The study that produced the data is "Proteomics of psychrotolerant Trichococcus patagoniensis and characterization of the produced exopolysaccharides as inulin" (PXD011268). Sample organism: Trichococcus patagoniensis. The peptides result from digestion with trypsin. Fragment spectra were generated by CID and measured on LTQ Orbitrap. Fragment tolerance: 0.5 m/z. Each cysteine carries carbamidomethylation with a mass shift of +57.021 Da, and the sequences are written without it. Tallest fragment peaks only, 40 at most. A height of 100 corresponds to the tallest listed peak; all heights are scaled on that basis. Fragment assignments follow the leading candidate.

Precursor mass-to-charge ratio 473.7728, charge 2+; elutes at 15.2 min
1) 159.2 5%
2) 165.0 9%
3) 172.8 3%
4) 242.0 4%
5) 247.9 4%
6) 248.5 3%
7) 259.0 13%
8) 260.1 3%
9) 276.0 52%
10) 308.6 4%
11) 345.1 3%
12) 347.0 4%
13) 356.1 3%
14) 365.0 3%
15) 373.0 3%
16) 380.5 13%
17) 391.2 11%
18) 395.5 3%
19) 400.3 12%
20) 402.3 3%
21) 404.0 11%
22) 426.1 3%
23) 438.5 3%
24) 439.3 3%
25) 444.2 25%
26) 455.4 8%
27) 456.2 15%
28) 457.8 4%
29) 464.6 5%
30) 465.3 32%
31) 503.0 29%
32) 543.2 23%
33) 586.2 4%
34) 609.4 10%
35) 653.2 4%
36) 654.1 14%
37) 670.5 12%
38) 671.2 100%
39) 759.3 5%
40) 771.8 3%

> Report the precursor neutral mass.
Multiplying (m/z − 1.00728) by 2 gives a neutral mass of 945.531 Da.

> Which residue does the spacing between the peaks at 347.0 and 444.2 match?
The spacing of 97.2 matches proline (P), whose residue mass is 97.1.

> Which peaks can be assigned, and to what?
{"y3 +VTK": 347.0, "y4 +P": 444.2, "y5 +V": 543.2, "y6 +Q": 671.2, "y7^2 +Q": 400.3, "b2 +FQ": 276.0, "b3 +Q": 404.0, "b4 +V": 503.0, "y4-H2O": 426.1, "y6-H2O": 653.2, "y7-H2O^2": 391.2, "b2-NH3": 259.0, "p-H2O^2": 464.6}

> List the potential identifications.
FQQVPVTK
Confidence: 0.99